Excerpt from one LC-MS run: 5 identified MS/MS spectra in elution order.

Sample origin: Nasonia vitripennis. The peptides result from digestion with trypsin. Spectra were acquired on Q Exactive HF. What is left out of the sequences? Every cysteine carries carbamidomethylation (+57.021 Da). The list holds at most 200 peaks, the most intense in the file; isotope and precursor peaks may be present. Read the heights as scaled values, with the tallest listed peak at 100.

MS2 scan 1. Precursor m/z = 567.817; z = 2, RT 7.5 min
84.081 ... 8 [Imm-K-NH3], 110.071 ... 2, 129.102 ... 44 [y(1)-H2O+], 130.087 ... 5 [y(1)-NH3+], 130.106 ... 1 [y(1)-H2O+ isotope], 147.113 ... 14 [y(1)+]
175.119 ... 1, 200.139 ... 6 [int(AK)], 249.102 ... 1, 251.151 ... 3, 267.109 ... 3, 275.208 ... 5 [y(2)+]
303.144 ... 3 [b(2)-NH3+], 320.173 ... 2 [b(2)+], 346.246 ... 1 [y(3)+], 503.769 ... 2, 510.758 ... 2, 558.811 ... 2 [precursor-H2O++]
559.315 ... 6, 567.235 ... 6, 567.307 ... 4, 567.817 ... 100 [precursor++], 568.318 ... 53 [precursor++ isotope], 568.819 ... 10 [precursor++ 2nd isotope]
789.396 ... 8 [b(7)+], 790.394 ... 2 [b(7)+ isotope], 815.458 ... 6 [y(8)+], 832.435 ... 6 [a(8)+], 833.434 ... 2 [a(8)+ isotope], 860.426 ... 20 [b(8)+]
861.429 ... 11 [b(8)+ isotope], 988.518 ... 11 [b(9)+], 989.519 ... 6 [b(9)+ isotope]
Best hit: YRPETAAAKK, fairly confident, 90%
Explained intensity: 92%

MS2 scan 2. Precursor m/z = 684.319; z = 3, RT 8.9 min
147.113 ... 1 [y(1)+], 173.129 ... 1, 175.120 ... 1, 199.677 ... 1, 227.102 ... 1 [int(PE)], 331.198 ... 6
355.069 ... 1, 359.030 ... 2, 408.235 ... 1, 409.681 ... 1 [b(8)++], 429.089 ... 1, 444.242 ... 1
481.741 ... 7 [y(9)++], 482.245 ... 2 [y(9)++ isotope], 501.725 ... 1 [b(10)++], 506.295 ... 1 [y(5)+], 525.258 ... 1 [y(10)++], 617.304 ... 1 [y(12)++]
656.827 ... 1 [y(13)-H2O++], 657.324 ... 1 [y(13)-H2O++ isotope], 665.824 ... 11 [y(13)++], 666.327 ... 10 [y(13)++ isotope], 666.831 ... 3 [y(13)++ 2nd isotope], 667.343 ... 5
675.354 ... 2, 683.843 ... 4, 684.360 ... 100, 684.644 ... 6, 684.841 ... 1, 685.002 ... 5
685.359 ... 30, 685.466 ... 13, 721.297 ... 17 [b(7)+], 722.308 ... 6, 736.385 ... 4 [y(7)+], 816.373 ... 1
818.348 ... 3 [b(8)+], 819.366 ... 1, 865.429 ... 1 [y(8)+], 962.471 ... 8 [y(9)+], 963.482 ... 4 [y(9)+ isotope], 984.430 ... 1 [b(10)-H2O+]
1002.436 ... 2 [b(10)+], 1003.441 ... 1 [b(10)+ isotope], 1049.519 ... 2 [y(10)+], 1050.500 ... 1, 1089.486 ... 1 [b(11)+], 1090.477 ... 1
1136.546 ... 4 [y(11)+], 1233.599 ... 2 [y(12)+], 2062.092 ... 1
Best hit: KSSSESDPPSSPETEGSSKK, fairly confident, 90%
Explained intensity: 32%

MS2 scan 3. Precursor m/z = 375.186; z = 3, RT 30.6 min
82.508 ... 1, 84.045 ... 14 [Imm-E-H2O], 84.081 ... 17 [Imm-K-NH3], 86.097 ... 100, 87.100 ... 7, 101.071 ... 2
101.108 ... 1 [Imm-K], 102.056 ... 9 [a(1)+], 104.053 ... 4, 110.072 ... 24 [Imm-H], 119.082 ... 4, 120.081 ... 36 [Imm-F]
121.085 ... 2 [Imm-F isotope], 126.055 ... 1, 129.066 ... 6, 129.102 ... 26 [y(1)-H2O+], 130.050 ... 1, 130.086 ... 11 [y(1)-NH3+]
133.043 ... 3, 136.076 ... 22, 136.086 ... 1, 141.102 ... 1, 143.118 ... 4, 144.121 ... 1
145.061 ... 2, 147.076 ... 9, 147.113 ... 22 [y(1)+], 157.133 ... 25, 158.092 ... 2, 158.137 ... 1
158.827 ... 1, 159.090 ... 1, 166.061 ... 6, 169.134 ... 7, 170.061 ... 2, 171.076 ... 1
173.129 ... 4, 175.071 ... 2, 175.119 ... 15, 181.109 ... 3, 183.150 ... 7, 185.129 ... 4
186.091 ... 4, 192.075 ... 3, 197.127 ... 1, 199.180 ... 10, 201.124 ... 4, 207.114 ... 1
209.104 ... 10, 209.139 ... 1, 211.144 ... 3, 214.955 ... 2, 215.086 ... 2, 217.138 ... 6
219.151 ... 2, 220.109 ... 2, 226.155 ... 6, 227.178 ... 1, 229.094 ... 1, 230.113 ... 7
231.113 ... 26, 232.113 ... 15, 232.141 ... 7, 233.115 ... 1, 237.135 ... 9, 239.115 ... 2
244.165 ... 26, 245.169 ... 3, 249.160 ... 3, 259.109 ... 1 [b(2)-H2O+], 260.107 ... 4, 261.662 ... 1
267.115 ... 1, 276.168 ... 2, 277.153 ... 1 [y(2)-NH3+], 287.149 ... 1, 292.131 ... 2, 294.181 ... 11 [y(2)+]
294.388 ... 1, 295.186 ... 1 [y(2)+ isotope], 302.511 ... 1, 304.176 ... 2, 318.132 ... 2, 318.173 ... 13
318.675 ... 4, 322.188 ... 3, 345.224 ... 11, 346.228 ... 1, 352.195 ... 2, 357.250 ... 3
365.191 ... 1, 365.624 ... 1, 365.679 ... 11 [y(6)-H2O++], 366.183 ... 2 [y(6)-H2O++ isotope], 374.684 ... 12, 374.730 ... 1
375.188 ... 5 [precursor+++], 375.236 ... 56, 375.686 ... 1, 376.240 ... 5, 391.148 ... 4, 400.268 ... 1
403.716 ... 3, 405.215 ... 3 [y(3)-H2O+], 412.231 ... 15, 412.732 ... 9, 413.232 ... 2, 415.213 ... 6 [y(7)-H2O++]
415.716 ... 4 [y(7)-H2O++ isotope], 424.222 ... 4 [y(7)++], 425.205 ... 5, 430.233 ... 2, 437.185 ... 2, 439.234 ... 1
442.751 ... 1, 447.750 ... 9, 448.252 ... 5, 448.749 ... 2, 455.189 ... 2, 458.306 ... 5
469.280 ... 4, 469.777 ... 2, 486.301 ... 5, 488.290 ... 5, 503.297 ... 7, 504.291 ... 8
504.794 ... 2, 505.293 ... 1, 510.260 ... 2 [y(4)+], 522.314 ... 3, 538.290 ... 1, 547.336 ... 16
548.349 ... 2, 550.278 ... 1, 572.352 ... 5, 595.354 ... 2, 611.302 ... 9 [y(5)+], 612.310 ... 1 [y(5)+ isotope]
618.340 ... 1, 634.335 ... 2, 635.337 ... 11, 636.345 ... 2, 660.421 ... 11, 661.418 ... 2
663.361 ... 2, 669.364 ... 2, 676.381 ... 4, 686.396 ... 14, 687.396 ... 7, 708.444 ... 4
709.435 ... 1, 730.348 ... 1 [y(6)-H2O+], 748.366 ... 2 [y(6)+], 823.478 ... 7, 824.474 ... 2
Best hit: EFVHTSEFK, confident, 99%
Explained intensity: 23%
Probable co-eluting peptide: SSGAYIFRPK/3 at m/z 375.87, with b(2)+ 175.071; y(2)+ 244.165; y(3)+ 400.268; y(4)+ 547.336; y(5)+ 660.421; y(6)+ 823.478

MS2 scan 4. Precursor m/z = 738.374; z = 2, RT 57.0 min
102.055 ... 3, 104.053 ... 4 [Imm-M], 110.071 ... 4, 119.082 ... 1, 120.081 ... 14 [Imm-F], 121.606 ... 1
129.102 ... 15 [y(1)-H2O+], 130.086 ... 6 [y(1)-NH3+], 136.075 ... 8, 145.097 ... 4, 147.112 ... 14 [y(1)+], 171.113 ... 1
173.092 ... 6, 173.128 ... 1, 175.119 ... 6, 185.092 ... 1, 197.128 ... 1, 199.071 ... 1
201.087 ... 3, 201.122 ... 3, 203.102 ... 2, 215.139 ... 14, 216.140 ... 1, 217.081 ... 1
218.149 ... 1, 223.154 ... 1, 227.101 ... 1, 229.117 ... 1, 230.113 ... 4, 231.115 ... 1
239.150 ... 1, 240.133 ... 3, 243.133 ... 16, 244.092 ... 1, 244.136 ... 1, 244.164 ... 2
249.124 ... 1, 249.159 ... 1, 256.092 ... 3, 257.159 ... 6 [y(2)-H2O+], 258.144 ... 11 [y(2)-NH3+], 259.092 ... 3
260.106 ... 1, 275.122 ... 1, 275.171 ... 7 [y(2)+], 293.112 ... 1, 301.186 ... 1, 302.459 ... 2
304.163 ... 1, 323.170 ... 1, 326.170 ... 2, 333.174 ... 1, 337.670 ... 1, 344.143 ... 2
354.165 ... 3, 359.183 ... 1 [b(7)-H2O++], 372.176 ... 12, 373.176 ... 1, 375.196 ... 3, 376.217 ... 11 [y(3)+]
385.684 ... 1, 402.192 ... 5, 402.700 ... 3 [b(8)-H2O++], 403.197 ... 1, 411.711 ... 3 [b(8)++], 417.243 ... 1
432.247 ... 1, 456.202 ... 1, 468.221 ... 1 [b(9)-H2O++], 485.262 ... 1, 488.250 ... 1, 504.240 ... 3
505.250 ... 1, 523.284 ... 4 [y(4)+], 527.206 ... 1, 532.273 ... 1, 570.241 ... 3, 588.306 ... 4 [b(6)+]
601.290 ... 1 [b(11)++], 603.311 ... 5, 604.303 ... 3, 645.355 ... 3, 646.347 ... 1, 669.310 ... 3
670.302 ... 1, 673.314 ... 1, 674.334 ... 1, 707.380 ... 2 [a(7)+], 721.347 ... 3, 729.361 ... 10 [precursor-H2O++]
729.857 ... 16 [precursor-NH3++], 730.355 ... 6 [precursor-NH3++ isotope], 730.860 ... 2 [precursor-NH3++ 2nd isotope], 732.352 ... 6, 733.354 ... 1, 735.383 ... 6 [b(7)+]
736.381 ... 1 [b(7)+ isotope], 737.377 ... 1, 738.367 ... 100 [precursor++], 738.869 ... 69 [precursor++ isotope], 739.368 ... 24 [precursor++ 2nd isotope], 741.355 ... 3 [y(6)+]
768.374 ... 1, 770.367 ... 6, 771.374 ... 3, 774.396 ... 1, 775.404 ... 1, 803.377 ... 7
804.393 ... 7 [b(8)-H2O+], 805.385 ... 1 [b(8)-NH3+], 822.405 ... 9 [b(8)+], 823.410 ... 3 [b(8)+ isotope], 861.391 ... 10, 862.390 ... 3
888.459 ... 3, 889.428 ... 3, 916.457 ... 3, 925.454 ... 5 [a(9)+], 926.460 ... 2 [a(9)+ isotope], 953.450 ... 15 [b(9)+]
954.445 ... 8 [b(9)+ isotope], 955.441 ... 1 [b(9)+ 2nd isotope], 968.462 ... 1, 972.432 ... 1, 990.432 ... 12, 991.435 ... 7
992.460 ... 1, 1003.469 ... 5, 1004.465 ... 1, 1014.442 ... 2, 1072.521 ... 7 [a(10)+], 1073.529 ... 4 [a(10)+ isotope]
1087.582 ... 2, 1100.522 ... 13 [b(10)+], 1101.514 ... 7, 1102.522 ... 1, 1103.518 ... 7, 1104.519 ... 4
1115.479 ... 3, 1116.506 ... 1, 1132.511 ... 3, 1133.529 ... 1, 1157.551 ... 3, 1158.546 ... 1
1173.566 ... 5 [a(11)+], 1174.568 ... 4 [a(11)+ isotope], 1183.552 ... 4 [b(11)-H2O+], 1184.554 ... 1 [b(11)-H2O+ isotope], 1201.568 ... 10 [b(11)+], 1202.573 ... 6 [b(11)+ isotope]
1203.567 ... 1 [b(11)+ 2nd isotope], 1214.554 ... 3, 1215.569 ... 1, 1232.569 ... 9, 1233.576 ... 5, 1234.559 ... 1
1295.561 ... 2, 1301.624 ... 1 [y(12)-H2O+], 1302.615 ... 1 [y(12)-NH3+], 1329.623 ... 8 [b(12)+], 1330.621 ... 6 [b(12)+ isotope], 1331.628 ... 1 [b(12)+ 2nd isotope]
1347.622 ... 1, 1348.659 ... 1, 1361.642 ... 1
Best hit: RTGSSVFSMFTQK, fairly confident, 90%
Explained intensity: 60%
Probable co-eluting peptide: IEELEEEVEAER/2 at m/z 737.85, with y(1)+ 175.119; b(2)+ 243.133; y(2)+ 304.163; b(3)+ 372.176; y(3)+ 375.196; b(4)+ 485.262; y(4)+ 504.240; y(5)+ 603.311; y(6)+ 732.352; y(7)+ 861.391; y(8)+ 990.432; y(9)+ 1103.518; y(10)+ 1232.569

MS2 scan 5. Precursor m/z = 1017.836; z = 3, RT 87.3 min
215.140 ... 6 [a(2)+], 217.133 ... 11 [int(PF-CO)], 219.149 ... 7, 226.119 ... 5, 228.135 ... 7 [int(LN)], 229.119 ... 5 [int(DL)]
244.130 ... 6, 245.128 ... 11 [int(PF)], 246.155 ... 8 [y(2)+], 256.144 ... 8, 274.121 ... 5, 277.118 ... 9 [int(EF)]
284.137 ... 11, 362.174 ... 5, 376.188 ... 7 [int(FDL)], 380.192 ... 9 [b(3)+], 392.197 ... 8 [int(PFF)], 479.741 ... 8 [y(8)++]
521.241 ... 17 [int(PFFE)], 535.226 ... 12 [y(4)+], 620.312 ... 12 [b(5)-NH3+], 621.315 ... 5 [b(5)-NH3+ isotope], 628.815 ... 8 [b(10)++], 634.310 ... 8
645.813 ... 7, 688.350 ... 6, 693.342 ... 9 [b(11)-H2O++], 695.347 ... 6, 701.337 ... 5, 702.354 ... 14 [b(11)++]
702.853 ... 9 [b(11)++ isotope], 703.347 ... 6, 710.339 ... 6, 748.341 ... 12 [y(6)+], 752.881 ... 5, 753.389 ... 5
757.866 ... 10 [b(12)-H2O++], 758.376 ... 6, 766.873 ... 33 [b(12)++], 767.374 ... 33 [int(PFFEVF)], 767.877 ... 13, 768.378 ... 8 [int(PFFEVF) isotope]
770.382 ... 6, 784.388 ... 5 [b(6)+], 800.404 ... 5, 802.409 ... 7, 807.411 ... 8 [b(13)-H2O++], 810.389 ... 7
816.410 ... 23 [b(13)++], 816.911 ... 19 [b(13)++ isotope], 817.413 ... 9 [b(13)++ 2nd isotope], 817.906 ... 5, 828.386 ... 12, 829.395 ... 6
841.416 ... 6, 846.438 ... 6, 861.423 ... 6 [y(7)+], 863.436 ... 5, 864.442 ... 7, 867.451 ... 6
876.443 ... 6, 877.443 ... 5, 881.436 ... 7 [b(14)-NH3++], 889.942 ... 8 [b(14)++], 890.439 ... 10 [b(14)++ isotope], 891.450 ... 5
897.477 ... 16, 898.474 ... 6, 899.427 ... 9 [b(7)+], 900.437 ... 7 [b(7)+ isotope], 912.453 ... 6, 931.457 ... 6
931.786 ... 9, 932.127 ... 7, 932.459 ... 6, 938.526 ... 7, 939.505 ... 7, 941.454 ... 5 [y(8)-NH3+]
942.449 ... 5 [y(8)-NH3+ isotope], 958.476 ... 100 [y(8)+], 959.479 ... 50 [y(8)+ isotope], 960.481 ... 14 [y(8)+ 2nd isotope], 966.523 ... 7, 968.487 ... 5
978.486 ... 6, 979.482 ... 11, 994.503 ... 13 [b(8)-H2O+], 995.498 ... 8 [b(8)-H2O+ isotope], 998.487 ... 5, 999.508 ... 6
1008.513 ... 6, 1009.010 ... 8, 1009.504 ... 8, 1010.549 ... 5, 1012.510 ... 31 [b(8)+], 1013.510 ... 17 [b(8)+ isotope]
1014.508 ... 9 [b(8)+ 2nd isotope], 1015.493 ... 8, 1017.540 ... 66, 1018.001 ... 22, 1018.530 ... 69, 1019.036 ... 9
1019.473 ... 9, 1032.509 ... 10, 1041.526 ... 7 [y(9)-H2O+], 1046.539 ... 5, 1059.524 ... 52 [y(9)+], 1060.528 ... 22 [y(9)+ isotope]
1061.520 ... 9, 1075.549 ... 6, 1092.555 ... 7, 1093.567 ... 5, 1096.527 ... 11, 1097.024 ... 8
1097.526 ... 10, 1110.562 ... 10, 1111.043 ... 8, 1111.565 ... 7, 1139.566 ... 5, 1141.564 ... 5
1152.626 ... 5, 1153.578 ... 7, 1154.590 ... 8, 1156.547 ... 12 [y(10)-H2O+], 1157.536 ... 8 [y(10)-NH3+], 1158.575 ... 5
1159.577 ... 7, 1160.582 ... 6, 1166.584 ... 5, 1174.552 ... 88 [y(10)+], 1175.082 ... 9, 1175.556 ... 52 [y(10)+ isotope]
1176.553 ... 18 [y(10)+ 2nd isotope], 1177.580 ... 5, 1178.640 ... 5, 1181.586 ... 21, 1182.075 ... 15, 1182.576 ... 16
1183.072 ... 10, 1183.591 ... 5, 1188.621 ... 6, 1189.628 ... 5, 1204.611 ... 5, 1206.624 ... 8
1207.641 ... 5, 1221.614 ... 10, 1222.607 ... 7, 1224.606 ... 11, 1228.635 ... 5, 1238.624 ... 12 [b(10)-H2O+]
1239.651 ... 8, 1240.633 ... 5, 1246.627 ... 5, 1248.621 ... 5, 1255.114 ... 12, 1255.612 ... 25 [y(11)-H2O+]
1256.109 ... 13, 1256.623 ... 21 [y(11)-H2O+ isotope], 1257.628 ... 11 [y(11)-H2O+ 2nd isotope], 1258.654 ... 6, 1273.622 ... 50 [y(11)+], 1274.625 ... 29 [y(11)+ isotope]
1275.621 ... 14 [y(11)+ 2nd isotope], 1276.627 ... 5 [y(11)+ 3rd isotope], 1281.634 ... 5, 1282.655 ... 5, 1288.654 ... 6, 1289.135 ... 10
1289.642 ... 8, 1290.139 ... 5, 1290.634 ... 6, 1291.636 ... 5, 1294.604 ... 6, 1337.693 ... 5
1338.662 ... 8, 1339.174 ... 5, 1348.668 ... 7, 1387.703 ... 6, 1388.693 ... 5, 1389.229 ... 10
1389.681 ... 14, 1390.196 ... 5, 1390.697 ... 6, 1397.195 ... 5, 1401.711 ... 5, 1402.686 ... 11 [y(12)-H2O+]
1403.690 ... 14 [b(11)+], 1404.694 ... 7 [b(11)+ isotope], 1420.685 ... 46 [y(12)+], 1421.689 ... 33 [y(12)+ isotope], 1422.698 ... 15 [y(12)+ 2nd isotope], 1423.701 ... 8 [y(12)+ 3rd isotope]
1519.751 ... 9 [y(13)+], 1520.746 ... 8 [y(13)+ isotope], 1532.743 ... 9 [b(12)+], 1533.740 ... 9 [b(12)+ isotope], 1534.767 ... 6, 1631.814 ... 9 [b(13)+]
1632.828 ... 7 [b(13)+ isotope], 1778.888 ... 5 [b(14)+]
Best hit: EIHKEFDLPFFEVFVDTPLNVCEAR, confident, 99%
Explained intensity: 55%